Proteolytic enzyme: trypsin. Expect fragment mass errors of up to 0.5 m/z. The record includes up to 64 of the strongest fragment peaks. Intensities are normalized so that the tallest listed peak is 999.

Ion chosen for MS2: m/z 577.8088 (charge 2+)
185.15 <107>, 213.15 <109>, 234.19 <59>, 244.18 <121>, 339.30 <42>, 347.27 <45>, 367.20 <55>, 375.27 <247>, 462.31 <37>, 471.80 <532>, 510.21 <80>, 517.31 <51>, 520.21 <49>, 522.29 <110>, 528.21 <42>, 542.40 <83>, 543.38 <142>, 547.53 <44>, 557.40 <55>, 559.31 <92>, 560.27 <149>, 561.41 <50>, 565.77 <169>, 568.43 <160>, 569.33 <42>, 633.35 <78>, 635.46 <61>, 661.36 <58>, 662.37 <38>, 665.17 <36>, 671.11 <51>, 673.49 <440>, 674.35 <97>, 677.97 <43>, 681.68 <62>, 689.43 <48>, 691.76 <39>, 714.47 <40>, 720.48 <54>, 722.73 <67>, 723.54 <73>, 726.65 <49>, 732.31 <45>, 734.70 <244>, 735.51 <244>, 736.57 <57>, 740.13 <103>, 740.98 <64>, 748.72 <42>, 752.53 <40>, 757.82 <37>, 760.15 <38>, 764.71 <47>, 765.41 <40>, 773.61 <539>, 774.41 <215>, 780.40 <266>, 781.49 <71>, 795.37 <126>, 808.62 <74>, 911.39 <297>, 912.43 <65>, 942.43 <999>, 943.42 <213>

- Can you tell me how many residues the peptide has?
  The peptide has 9 residues.

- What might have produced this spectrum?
  1) VIFC[Carbamidomethyl]LFMPK [confident, 99%]

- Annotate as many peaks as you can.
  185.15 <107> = a2, 213.15 <109> = b2, 234.19 <59> = ?, 244.18 <121> = y2, 339.30 <42> = ?, 347.27 <45> = ?, 367.20 <55> = ?, 375.27 <247> = y3, 462.31 <37> = ?, 471.80 <532> = y7++, 510.21 <80> = ?, 517.31 <51> = ?, 520.21 <49> = b4, 522.29 <110> = y4, 528.21 <42> = ?, 542.40 <83> = ?, 543.38 <142> = ?, 547.53 <44> = ?, 557.40 <55> = ?, 559.31 <92> = ?, 560.27 <149> = ?, 561.41 <50> = ?, 565.77 <169> = ?, 568.43 <160> = ?, 569.33 <42> = ?, 633.35 <78> = b5, 635.46 <61> = y5, 661.36 <58> = ?, 662.37 <38> = ?, 665.17 <36> = ?, 671.11 <51> = ?, 673.49 <440> = ?, 674.35 <97> = ?, 677.97 <43> = ?, 681.68 <62> = ?, 689.43 <48> = ?, 691.76 <39> = ?, 714.47 <40> = ?, 720.48 <54> = ?, 722.73 <67> = ?, 723.54 <73> = ?, 726.65 <49> = ?, 732.31 <45> = ?, 734.70 <244> = ?, 735.51 <244> = ?, 736.57 <57> = ?, 740.13 <103> = ?, 740.98 <64> = ?, 748.72 <42> = ?, 752.53 <40> = ?, 757.82 <37> = ?, 760.15 <38> = ?, 764.71 <47> = ?, 765.41 <40> = ?, 773.61 <539> = ?, 774.41 <215> = ?, 780.40 <266> = b6, 781.49 <71> = b6 M+1, 795.37 <126> = y6, 808.62 <74> = ?, 911.39 <297> = b7, 912.43 <65> = b7 M+1, 942.43 <999> = y7, 943.42 <213> = y7 M+1

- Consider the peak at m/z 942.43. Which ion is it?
  The ion at m/z 942.43 is y7, corresponding to the last 7 residues (FCLFMPK), charge 1+.

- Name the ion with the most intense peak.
  It is y7 at m/z 942.43: the last 7 residues (FCLFMPK), charge 1+.